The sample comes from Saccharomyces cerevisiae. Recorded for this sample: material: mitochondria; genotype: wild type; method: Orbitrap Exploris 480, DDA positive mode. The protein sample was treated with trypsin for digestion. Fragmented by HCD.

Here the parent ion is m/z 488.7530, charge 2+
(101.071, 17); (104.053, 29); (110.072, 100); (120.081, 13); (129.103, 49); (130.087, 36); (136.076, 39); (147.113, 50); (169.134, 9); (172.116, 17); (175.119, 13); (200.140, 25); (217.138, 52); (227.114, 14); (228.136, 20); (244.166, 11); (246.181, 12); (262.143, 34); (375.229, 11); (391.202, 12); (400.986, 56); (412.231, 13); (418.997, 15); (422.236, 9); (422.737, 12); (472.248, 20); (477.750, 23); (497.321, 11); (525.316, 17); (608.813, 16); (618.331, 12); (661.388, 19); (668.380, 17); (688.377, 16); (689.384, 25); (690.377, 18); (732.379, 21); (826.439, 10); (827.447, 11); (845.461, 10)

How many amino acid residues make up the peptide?
8 residues in total.

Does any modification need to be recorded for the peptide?
The answer is yes: oxidation on M6.

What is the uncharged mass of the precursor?
In daltons, 975.491, from (m/z − 1.00728) × 2.

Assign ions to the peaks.
147.113  y1
244.166  y2
391.202  y3
618.331  y5
732.379  y6
845.461  y7
129.103  y1-H2O
130.087  y1-NH3
668.380  y6-CH4SO
217.138  a2
104.053  M immonium

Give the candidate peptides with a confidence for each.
{"MLNNIM(+15.99)PK": "99%"}

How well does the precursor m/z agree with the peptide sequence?
The calculated m/z is 488.7514, so the error is +3.4 ppm.